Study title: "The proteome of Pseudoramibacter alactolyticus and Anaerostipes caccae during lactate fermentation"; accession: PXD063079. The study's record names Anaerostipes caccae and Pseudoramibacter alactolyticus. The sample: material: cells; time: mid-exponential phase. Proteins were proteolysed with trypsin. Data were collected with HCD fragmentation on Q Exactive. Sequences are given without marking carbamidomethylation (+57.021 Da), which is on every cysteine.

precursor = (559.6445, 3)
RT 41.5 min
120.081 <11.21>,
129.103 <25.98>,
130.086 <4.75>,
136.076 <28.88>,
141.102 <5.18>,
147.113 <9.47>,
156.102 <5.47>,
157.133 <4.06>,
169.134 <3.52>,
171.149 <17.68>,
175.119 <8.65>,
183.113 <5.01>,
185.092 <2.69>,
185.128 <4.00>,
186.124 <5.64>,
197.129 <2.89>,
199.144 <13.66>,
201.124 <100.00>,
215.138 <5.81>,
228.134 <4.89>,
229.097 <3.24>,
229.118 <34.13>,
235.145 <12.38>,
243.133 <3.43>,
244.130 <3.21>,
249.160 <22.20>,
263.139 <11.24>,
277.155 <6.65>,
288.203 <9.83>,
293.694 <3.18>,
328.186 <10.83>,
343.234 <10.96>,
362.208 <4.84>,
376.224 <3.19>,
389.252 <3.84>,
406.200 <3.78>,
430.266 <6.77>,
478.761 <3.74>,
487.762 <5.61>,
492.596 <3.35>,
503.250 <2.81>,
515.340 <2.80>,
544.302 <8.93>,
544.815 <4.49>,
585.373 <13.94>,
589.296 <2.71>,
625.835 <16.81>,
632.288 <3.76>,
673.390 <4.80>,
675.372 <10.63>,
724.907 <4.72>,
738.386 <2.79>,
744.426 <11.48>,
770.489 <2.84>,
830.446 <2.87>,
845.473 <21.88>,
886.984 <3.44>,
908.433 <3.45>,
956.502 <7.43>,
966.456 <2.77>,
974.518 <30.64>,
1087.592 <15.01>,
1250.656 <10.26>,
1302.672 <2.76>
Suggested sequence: DIVVYIETADKSPVK
P(correct): 99%
Mods: none | Molecular formula: C76H125N17O25 | Calculated monoisotopic mass: 1675.9033 Da | Precursor mass error: +5.0 ppm | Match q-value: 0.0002 | Protein's organism: Anaerostipes caccae | Order taken from the database: D1-I2, D10-K11, P13-V14
Fragment annotation: 129.103 y1-H2O, 130.086 y1-NH3, 136.076 imm. Y, 147.113 y1, 169.134 internal PV-CO, 171.149 internal VV-CO, 185.092 internal SP, 197.129 internal PV, 199.144 internal VV, 201.124 a2, 215.138 internal IE-CO, 229.118 b2, 235.145 internal VY-CO, 243.133 internal IE, 244.130 internal DK, 249.160 internal YI-CO, 263.139 internal VY, 277.155 internal YI, 328.186 b3, 343.234 y3, 362.208 internal VVY, 376.224 internal VYI, 406.200 internal YIE, 430.266 y4, 478.761 y9-H2O²⁺, 487.762 y9²⁺, 544.302 y10²⁺, 625.835 y11²⁺, 673.390 y6, 675.372 y12²⁺, 724.907 y13²⁺, 744.426 y7, 845.473 y8, 956.502 y9-H2O, 974.518 y9, 1087.592 y10, 1250.656 y11